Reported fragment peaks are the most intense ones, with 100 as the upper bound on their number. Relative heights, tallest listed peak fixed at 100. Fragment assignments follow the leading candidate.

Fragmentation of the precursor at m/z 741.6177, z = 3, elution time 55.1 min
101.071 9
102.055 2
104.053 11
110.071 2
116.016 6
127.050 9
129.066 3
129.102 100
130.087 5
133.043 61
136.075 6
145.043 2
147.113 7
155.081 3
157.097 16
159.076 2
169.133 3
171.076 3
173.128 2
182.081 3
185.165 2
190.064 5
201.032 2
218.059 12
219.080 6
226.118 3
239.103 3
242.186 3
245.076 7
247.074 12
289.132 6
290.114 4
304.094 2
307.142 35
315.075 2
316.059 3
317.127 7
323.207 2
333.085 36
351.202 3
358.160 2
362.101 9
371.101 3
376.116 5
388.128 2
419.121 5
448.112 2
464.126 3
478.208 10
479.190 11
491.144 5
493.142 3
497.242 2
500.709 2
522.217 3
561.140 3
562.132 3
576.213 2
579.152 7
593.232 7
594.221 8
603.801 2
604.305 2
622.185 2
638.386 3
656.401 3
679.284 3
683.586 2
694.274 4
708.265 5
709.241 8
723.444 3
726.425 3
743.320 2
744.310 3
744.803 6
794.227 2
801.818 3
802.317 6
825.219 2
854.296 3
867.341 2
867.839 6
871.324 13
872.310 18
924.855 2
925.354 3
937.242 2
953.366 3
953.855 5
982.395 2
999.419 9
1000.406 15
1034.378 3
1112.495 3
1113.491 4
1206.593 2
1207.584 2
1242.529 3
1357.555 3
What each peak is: 147.113 [y1] | 307.142 [y2] | 479.190 [y4] | 594.221 [y5] | 709.241 [y6] | 872.310 [y7] | 1000.406 [y8] | 500.709 [y8++] | 1113.491 [y9] | 1242.529 [y10] | 1357.555 [y11] | 679.284 [y11++] | 744.803 [y12++] | 802.317 [y13++] | 867.839 [y14++] | 925.354 [y15++] | 953.855 [y16++] | 157.097 [b2] | 317.127 [b3] | 130.087 [y1-NH3] | 290.114 [y2-NH3] | 576.213 [y5-H2O] | 854.296 [y7-H2O] | 982.395 [y8-H2O] | 129.102 [a2] | 289.132 [a3] | 190.064 [int. C[Carbamidomethyl]G-CO] | 218.059 [int. C[Carbamidomethyl]G] | 219.080 [int. DM-CO] | 242.186 [int. IK] | 245.076 [int. DE] | 247.074 [int. DM] | 304.094 [int. GDM] | 333.085 [int. C[Carbamidomethyl]GD] | 358.160 [int. DEI] | 362.101 [int. DMD] | 376.116 [int. MDE] | 419.121 [int. GDMD] | 448.112 [int. DGN[Deamidated]C[Carbamidomethyl]] | 464.126 [int. C[Carbamidomethyl]GDM] | 491.144 [int. DMDE] | 493.142 [int. DMDM] | 522.217 [int. KYDD] | 102.055 [imm. E] | 104.053 [imm. M] | 133.043 [imm. C(cam)] | 136.075 [imm. Y]
Ranking:
#1 GVC[Carbamidomethyl]GDMDMDEIKYDDGN[Deamidated]C[Carbamidomethyl]K (95%)
Chemical formula: C87H135N23O37S4; Monoisotopic mass: 2221.8272 Da; Matched intensity: 72%; Cleavages seen: 16 of 18

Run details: Organism: Arabidopsis thaliana. Sample details: material: immunoprecipitated protein; extract: immunoprecipitation, tryptic digest. The protease used was trypsin. These are HCD spectra acquired on Q Exactive HF.